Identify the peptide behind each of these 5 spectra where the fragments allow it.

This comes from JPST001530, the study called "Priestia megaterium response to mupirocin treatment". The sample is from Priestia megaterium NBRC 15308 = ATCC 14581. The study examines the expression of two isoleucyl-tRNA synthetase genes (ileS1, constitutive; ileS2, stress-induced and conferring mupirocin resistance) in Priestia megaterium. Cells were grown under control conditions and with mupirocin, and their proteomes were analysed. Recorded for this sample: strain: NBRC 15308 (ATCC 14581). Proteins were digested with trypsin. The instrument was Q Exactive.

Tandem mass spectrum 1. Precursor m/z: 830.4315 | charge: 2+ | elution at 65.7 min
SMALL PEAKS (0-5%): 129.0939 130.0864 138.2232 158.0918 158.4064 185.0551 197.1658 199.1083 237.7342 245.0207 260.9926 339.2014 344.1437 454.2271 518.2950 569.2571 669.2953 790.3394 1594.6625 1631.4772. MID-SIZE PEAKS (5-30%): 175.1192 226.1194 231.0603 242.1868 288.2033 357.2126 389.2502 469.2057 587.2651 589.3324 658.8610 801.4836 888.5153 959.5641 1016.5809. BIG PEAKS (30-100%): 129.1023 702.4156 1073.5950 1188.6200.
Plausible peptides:
- DDLKDGGASVLAETIR: 0.99
Formula: C69H118N20O27
Calculated mass: 1658.8475 Da
Labelled peaks:
- 175.1192: y1
- 288.2033: y2
- 389.2502: y3
- 518.2950: y4
- 589.3324: y5
- 702.4156: y6
- 801.4836: y7
- 888.5153: y8
- 959.5641: y9
- 1016.5809: y10
- 1073.5950: y11
- 1188.6200: y12
- 658.8610: y13(2+)
- 231.0603: b2
- 344.1437: b3
- 587.2651: b5
- 158.0918: y1-NH3
- 454.2271: b4-H2O
- 569.2571: b5-H2O
- 242.1868: int(LK)
- 357.2126: int(DLK)

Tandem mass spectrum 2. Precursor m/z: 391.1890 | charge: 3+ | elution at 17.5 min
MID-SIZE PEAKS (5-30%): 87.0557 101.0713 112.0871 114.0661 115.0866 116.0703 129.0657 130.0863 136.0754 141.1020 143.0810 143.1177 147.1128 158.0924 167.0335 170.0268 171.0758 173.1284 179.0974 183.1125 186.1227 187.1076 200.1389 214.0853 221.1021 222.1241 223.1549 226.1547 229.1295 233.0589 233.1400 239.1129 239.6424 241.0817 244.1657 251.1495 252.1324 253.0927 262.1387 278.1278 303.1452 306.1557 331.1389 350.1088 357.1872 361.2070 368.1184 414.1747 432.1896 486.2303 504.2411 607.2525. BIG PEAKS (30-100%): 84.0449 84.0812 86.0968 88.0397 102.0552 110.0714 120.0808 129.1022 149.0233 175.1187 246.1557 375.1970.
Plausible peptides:
- NLHTVCEEAR: 0.99
Formula: C47H78N16O17S
Calculated mass: 1170.5452 Da
Labelled peaks:
- 175.1187: y1
- 246.1557: y2
- 375.1970: y3
- 504.2411: y4
- 607.2525: y5
- 158.0924: y1-NH3
- 229.1295: y2-NH3
- 357.1872: y3-H2O
- 179.0974: y3-H2O(2+)
- 486.2303: y4-H2O
- 87.0557: a1
- 200.1389: a2
- 84.0449: imm E-H2O
- 86.0968: imm L/I
- 102.0552: imm E
- 110.0714: imm H
- 112.0871: imm R-NH3

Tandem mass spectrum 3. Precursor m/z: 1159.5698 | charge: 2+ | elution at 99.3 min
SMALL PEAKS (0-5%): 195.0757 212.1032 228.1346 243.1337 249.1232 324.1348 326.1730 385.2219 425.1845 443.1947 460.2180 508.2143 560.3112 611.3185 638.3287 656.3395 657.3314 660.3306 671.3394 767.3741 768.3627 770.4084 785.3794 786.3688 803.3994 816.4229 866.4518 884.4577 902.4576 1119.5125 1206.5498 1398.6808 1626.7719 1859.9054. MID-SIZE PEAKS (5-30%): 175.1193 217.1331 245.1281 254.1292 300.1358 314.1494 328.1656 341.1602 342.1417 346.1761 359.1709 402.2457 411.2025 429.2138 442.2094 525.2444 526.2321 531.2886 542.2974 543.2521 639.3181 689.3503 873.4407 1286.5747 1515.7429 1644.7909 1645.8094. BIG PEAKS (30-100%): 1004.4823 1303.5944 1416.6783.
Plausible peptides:
- NPFTTIEVLPSDMGGVEENLR: 0.99
Formula: C100H160N26O35S
Calculated mass: 2317.1260 Da
Labelled peaks:
- 175.1193: y1
- 402.2457: y3
- 531.2886: y4
- 660.3306: y5
- 816.4229: y7
- 873.4407: y8
- 1004.4823: y9
- 1119.5125: y10
- 1206.5498: y11
- 1303.5944: y12
- 1416.6783: y13
- 1515.7429: y14
- 1644.7909: y15
- 212.1032: b2
- 359.1709: b3
- 460.2180: b4
- 803.3994: b7
- 902.4576: b8
- 385.2219: y3-NH3
- 1286.5747: y12-NH3
- 1398.6808: y13-H2O
- 1626.7719: y15-H2O
- 195.0757: b2-NH3
- 341.1602: b3-H2O
- 342.1417: b3-NH3
- 442.2094: b4-H2O
- 443.1947: b4-NH3
- 543.2521: b5-H2O
- 656.3395: b6-H2O
- 657.3314: b6-NH3
- 785.3794: b7-H2O
- 786.3688: b7-NH3
- 884.4577: b8-H2O
- 217.1331: int(PF-CO)
- 228.1346: int(NL)
- 243.1337: int(IE)
- 245.1281: int(PF)
- 249.1232: int(FT)
- 328.1656: int(PFT-H2O)
- 346.1761: int(PFT)
- 560.3112: int(PFTTI)
- 689.3503: int(PFTTIE)

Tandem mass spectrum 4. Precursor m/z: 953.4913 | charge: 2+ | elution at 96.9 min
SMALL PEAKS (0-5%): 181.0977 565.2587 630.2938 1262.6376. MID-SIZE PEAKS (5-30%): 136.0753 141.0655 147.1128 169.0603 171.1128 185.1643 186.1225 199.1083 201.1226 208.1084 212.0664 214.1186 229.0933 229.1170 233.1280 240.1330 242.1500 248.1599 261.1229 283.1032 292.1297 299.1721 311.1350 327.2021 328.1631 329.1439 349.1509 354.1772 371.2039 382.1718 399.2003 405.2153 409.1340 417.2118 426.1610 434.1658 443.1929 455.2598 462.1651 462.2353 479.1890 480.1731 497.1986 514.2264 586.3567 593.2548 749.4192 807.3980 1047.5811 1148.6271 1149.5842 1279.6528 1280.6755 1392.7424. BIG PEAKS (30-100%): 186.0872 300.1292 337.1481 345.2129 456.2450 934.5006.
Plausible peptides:
- ANNVDIMTLGQYLQPTK: 0.80
- ANNVDIMTIGQYLQPTK: 0.15
Labelled peaks (top candidate):
- 147.1128: y1
- 248.1599: y2
- 345.2129: y3
- 586.3567: y5
- 749.4192: y6
- 934.5006: y8
- 1047.5811: y9
- 1148.6271: y10
- 1279.6528: y11
- 1392.7424: y12
- 186.0872: b2
- 300.1292: b3
- 399.2003: b4
- 514.2264: b5
- 327.2021: y3-H2O
- 455.2598: y4-H2O
- 456.2450: y4-NH3
- 1262.6376: y11-NH3
- 169.0603: b2-NH3
- 283.1032: b3-NH3
- 382.1718: b4-NH3
- 497.1986: b5-NH3
- 371.2039: a4
- 171.1128: int(LG)
- 181.0977: int(PT-H2O)
- 186.1225: int(NV-CO)
- 199.1083: int(PT)
- 201.1226: int(DI-CO)
- 214.1186: int(NV)
- 229.0933: int(NN)
- 229.1170: int(DI)
- 242.1500: int(LQ)
- 292.1297: int(QY)
- 299.1721: int(LGQ)
- 328.1631: int(NNV)
- 329.1439: int(NVD)
- 349.1509: int(GQY)
- 405.2153: int(QYL)
- 462.2353: int(LGQY)
- 136.0753: imm Y

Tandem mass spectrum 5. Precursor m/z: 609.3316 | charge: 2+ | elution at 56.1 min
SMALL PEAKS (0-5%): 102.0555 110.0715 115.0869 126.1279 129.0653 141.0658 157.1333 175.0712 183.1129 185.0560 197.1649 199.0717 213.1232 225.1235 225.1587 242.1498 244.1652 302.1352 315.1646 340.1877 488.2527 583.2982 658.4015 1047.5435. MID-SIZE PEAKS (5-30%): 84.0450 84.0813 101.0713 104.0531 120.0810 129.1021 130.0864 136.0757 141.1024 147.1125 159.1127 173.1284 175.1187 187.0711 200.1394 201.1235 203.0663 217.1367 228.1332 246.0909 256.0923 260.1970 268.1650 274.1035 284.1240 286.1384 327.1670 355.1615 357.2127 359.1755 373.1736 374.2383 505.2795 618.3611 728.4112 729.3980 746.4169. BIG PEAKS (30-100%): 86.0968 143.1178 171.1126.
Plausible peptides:
- VADSVQLMNLK: 0.99
Formula: C52H92N14O17S
Calculated mass: 1216.6486 Da
Labelled peaks:
- 147.1125: y1
- 260.1970: y2
- 374.2383: y3
- 505.2795: y4
- 618.3611: y5
- 746.4169: y6
- 1047.5435: y9
- 171.1126: b2
- 286.1384: b3
- 373.1736: b4
- 129.1021: y1-H2O
- 130.0864: y1-NH3
- 357.2127: y3-NH3
- 488.2527: y4-NH3
- 729.3980: y6-NH3
- 355.1615: b4-H2O
- 143.1178: a2
- 175.0712: int(DS-CO)
- 185.0560: int(DS-H2O)
- 187.0711: int(AD)
- 200.1394: int(VQ-CO)
- 203.0663: int(DS)
- 228.1332: int(VQ)
- 242.1498: int(QL)
- 246.0909: int(MN)
- 256.0923: int(ADS-H2O)
- 274.1035: int(ADS)
- 284.1240: int(DSV-H2O)
- 302.1352: int(DSV)
- 315.1646: int(SVQ)
- 359.1755: int(LMN)
- 84.0450: imm Q-NH3
- 84.0813: imm K-NH3
- 86.0968: imm L/I
- 101.0713: imm Q
- 104.0531: imm M